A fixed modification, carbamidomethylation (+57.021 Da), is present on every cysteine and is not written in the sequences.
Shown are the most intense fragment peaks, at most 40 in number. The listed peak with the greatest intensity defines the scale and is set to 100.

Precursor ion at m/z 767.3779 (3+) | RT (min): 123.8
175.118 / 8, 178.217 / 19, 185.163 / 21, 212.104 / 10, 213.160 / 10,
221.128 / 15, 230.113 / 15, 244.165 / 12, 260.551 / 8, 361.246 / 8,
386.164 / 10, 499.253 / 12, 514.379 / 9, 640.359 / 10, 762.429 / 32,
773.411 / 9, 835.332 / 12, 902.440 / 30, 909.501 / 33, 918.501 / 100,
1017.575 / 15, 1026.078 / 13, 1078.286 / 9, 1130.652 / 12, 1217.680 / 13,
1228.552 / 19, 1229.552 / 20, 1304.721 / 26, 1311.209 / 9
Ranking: {"VLEFHFEPNDYFTNSVLTK": "highly likely"}
Mods: none
Elemental formula: C108H154N24O32
Calculated mass: 2299.1161 Da
Mass error: -1.8 ppm
Explained intensity: 35%
Cleavages seen: 7 of 18
From protein: Nucleosome assembly protein 1-like 4 (NAP1L4, Q99733)
Location: 205-223
Taxon: Homo sapiens
Neutral mass: 2299.112 Da
Order taken from the database: V1-L2, E3-F6, P8-D10, T13-V16, L17-K19
Fragment assignments: 185.163 [a2+], 213.160 [b2+], 361.246 [y3+], 762.429 [y7+], 773.411 [b6+], 902.440 [b7+], 909.501 [y8+], 1228.552 [b10+], 1229.552 [b10+ 13C]

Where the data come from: Derived from Homo sapiens. Sample details: material: retinal pigment epithelium, organelle-enriched fraction; clinical group: early AMD (Minnesota Grading System stage 2). Proteins were subjected to digestion with trypsin. Mass spectrometer: Orbitrap Fusion Lumos.